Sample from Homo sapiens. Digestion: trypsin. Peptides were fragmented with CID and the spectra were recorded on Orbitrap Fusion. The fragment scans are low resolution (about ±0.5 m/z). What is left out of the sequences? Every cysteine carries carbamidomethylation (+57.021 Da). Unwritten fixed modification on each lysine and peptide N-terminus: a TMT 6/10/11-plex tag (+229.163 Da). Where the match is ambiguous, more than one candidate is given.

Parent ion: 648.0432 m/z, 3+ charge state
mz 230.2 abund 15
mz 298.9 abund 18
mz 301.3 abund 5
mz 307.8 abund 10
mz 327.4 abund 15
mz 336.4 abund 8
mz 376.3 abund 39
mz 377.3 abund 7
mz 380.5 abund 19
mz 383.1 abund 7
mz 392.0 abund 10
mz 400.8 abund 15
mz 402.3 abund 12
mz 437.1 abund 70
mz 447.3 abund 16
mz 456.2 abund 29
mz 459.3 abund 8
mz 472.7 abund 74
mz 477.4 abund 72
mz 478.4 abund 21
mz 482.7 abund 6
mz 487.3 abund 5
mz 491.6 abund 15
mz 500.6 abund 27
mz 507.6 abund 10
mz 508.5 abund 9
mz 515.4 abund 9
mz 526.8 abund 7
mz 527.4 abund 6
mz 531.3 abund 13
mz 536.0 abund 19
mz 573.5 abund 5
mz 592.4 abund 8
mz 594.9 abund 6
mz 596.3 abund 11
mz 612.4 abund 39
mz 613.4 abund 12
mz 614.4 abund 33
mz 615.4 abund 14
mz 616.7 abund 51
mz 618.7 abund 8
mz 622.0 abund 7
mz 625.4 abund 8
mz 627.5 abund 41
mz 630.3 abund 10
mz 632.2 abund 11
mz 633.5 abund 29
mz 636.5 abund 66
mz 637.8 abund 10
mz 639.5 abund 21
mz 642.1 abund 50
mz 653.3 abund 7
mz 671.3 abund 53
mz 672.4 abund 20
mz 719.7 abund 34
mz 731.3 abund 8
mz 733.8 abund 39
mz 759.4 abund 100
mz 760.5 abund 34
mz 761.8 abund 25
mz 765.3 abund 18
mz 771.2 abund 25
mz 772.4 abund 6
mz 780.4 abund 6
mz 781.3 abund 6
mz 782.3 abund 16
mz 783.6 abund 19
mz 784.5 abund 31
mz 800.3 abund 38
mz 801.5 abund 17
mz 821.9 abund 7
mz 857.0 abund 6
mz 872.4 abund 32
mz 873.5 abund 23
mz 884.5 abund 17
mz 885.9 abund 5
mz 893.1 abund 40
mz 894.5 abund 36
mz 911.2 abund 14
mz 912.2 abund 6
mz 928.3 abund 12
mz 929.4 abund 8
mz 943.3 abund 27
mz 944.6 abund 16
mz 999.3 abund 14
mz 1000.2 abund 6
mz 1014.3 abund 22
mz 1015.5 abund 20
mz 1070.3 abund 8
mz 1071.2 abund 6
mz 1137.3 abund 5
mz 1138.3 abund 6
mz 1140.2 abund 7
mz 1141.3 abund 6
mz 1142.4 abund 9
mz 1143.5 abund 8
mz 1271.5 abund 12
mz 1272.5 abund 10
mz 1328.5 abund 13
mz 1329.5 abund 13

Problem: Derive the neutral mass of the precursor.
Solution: 1941.108 Da, calculated as (m/z − 1.00728) × 3.

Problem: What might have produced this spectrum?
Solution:
1) ATPLFIAAQEGHTK 99%

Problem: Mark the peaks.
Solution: b1 (301.3), y3^2+ (307.8), y4^2+ (336.4), y1 (376.3), y1 iso1 (377.3), y5^2+ (400.8), b2 (402.3), y2-H2O (459.3), b7^2+ (472.7), y2 (477.4), y2 iso1 (478.4), y7^2+ (500.6), y8-H2O^2+ (526.8), y8^2+ (536.0), y9^2+ (592.4), y3-H2O (596.3), b4 (612.4), b4 iso1 (613.4), y3 (614.4), y3 iso1 (615.4), b10-H2O^2+ (627.5), b10^2+ (636.5), precursor-H2O^3+ (642.1), y4-H2O (653.3), y4 (671.3), y4 iso1 (672.4), b12^2+ (733.8), b5 (759.4), b5 iso1 (760.5), y12^2+ (771.2), y5-H2O (782.3), y5 (800.3), b6 (872.4), b6 iso1 (873.5), y6 (928.3), y6 iso1 (929.4), b7 (943.3), y7 (999.3), y7 iso1 (1000.2), b10 (1271.5), b10 iso1 (1272.5), b11 (1328.5), b11 iso1 (1329.5)

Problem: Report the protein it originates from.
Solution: Ankyrin repeat and SOCS box protein 3 (ASB3, Q9Y575), residues 213 to 226.

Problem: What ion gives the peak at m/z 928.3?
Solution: The ion at m/z 928.3 is y6, corresponding to the last 6 residues (QEGHTK), charge 1+.

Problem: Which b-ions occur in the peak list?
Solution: b1, b2, b4, b5, b6, b7, b10, b11 and b12.